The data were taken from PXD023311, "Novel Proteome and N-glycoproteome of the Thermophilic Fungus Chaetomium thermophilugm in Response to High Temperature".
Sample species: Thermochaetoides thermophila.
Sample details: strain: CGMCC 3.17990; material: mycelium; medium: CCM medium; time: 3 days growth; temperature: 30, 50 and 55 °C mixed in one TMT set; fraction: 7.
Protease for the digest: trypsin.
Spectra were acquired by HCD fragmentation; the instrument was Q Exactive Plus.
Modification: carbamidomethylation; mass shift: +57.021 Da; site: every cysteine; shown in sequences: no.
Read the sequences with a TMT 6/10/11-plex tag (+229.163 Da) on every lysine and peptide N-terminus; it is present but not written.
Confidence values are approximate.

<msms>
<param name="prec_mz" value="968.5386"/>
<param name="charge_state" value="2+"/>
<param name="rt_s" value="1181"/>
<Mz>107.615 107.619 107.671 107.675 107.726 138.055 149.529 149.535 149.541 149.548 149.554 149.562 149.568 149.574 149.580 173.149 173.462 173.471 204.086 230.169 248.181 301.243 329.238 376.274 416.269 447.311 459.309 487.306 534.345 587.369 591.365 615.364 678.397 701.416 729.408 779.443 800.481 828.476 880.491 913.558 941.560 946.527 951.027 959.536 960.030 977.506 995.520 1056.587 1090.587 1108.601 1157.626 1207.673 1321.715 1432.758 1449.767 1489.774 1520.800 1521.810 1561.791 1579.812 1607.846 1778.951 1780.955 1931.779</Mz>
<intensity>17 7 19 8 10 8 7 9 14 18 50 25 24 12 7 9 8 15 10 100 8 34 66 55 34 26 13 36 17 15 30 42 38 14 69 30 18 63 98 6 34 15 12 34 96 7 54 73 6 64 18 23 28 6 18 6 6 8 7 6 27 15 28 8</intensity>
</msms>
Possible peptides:
1. VSAQNVLDTTSGSAK	0.99
PTMs: only the fixed ones; Cleavages seen: 14 of 14; Protein match: Phosphatase 2C-like protein (CTHT_0026620, G0S6L3); Location: 518-532; Taxon: Chaetomium thermophilum; Neutral mass: 1935.063 Da; Stretches of unproven order: none
Marked peaks: cleaved tag 230.169 | a1 301.243 | b1 329.238 | y1 376.274 | b2 416.269 | y2 447.311 | a3 459.309 | b3 487.306 | y3 534.345 | a4 587.369 | y4 591.365 | b4 615.364 | y5 678.397 | a5 701.416 | b5 729.408 | y6 779.443 | a6 800.481 | b6 828.476 | y7 880.491 | a7 913.558 | b7 941.560 | prec-H2O 2+ 959.536 | prec-NH3 2+ 960.030 | y8-H2O 977.506 | y8 995.520 | b8 1056.587 | y9-H2O 1090.587 | y9 1108.601 | b9 1157.626 | y10 1207.673 | y11 1321.715 | y12 1449.767 | b13 1489.774 | y13 1520.800 | y13 isotope 1521.810 | y14 1607.846